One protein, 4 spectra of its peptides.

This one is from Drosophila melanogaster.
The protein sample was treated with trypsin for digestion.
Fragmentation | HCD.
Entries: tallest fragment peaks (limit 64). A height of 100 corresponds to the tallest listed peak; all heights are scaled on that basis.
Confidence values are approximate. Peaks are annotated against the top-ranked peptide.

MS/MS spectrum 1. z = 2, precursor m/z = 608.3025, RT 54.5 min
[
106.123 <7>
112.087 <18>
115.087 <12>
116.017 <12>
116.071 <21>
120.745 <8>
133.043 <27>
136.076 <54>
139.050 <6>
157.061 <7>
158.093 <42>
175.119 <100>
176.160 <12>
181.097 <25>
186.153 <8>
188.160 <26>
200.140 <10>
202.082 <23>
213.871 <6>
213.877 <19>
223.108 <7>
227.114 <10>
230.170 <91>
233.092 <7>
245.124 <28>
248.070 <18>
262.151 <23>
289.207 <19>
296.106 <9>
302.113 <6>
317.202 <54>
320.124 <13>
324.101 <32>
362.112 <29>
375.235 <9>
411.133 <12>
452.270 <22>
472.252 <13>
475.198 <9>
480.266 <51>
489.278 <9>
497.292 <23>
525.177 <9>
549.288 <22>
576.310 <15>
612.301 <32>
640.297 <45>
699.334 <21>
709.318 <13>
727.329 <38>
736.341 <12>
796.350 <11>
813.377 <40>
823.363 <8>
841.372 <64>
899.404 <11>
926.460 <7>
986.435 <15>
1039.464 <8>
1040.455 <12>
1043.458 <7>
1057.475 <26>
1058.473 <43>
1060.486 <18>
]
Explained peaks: 112.087 immonium R-NH3, 133.043 immonium C(cam), 136.076 immonium Y, 158.093 y1-NH3, 175.119 y1, 202.082 internal-SN, 230.170 intact tag, 245.124 y2-NH3, 248.070 internal-C(cam)S, 262.151 y2, 289.207 a1, 296.106 internal-YC(cam)-CO, 317.202 b1, 324.101 internal-YC(cam), 362.112 internal-C(cam)SN, 375.235 y3, 411.133 internal-YC(cam)S, 452.270 a2, 472.252 y4-NH3, 475.198 internal-C(cam)SNI, 480.266 b2, 489.278 y4, 525.177 internal-YC(cam)SN, 576.310 y5, 612.301 a3, 640.297 b3, 699.334 a4, 709.318 b4-H2O, 727.329 b4, 736.341 y6, 813.377 a5, 823.363 b5-H2O, 841.372 b5, 899.404 y7
Match: (tmt)-SYC(cam)SNISR (confident, 99%)

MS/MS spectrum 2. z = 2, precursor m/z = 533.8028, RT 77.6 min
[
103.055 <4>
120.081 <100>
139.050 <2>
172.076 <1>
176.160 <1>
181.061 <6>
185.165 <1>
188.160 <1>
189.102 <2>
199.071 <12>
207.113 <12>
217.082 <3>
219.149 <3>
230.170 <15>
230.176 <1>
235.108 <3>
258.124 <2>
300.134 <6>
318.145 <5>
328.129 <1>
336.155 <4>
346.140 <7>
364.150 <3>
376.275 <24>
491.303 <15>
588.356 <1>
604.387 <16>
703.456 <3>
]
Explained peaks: 120.081 immonium F, 199.071 b2-H2O, 207.113 internal-SF-CO, 217.082 b2, 230.170 intact tag, 235.108 internal-SF, 336.155 a3, 346.140 b3-H2O, 364.150 b3, 376.275 y1, 491.303 y2, 604.387 y3, 703.456 y4
Match: (ac)-SSFVLDK(tmt) (confident, 99%)

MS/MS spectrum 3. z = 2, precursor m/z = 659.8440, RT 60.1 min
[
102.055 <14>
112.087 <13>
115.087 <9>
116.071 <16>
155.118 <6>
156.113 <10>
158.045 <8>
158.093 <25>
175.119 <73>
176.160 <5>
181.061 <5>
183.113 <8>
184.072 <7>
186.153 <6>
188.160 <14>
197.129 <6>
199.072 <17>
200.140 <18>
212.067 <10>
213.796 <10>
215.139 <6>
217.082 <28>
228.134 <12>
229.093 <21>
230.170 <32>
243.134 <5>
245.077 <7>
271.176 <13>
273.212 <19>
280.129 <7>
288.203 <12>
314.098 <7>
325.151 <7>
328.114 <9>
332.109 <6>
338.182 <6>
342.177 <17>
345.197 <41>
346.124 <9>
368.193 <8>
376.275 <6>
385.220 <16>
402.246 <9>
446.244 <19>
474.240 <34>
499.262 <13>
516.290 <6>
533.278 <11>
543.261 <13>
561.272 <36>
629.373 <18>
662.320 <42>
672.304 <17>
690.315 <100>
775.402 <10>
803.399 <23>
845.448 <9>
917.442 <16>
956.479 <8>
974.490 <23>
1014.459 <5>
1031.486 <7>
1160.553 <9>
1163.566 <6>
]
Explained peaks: 102.055 immonium E, 112.087 immonium R-NH3, 158.093 y1-NH3, 175.119 y1, 199.072 internal-ES-H2O, 200.140 internal-IN-CO, 215.139 internal-EI-CO, 217.082 internal-ES, 228.134 internal-IN, 229.093 internal-NN, 230.170 intact tag, 243.134 internal-EI, 271.176 y2-NH3, 288.203 y2, 328.114 internal-ESE-H2O, 342.177 internal-INN, 345.197 b1, 346.124 internal-ESE, 385.220 y3-NH3, 402.246 y3, 446.244 a2, 474.240 b2, 499.262 y4-NH3, 516.290 y4, 533.278 a3, 543.261 b3-H2O, 561.272 b3, 629.373 y5, 662.320 a4, 672.304 b4-H2O, 690.315 b4, 775.402 a5, 803.399 b5, 845.448 y7, 917.442 b6, 956.479 y8-H2O, 974.490 y8, 1014.459 b7-NH3, 1031.486 b7
Match: (tmt)-DESEINNIR (confident, 99%)

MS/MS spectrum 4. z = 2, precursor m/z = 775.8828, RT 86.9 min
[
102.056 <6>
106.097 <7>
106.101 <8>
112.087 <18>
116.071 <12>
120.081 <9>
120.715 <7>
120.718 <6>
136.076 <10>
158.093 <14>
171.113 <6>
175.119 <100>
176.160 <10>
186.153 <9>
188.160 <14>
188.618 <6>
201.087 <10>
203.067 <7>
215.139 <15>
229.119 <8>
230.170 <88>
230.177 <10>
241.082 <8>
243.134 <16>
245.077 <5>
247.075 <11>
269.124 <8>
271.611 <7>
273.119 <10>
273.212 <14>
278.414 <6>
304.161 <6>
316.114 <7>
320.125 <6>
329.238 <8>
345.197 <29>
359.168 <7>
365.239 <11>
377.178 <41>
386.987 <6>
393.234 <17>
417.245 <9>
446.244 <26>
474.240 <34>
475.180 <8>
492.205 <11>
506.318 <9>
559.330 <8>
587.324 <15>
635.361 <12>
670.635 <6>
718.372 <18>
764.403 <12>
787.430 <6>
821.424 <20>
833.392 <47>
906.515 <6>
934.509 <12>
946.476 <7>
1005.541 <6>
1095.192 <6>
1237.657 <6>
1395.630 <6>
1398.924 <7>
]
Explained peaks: 102.056 immonium E, 112.087 immonium R-NH3, 158.093 y1-NH3, 175.119 y1, 203.067 internal-DS, 215.139 internal-EI-CO, 229.119 internal-DI, 230.170 intact tag, 243.134 internal-EI, 247.075 internal-MD, 273.119 y2-NH3, 345.197 b1, 359.168 y3-H2O, 377.178 y3, 446.244 a2, 474.240 b2, 475.180 y4-NH3, 492.205 y4, 559.330 a3, 587.324 b3, 718.372 b4, 833.392 b5, 946.476 b6
Match: (tmt)-DEIMDIIDSDR (confident, 99%)

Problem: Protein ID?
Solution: FACT complex subunit spt16 (dre4, Q8IRG6).

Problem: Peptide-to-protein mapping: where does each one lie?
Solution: SSFVLDK (2-8), DESEINNIR (177-185), DEIMDIIDSDR (201-211), SYCSNISR (282-289).

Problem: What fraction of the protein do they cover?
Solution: Together they cover 35 out of 1083 residues (3%).